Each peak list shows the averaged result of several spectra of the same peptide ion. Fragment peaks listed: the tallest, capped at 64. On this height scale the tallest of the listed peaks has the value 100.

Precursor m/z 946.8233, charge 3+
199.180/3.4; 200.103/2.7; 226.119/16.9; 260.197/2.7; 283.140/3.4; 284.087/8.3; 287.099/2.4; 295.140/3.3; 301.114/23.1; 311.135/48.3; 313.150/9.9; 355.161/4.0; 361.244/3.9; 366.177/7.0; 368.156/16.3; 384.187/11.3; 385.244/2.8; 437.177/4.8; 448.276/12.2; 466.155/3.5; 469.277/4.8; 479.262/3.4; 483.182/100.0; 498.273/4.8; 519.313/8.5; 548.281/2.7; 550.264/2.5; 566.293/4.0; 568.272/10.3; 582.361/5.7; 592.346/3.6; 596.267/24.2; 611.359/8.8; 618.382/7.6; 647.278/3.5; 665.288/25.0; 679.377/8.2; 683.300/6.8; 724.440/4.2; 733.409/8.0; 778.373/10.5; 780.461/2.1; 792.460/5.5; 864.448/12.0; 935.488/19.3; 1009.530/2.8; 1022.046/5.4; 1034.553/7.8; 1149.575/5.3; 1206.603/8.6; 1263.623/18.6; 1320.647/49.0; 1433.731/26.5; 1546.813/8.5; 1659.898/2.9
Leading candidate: Q[-17.0265]AQGDISIPQSALIIGGGDVAMDVASTLK
Confidence: 99%
Other possibilities: none found
PTMs: cyclisation to pyroglutamate on Q1; Species: Escherichia coli
Fragment annotation: internal AQ at 200.10 | internal PQ at 226.12 | y2 at 260.20 | a3 at 283.14 | internal GGGD at 287.10 | internal PQS-H2O at 295.14 | internal QGD at 301.11 | b3 at 311.14 | internal PQS at 313.15 | y3 at 361.24 | b4 at 368.16 | internal PQSA at 384.19 | internal SALI at 385.24 | y4 at 448.28 | b5-NH3 at 466.16 | b5 at 483.18 | y5 at 519.31 | y11-H2O^2 at 566.29 | a6 at 568.27 | b6 at 596.27 | y6 at 618.38 | b7-H2O at 665.29 | b7 at 683.30 | y7 at 733.41 | b8-H2O at 778.37 | y8 at 864.45 | y9 at 935.49 | y21^2 at 1022.05 | y10 at 1034.55 | y11 at 1149.58 | y12 at 1206.60 | y13 at 1263.62 | y14 at 1320.65 | y15 at 1433.73 | y16 at 1546.81 | y17 at 1659.90

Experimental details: Source species: Escherichia coli. The peptide ions were fragmented by HCD.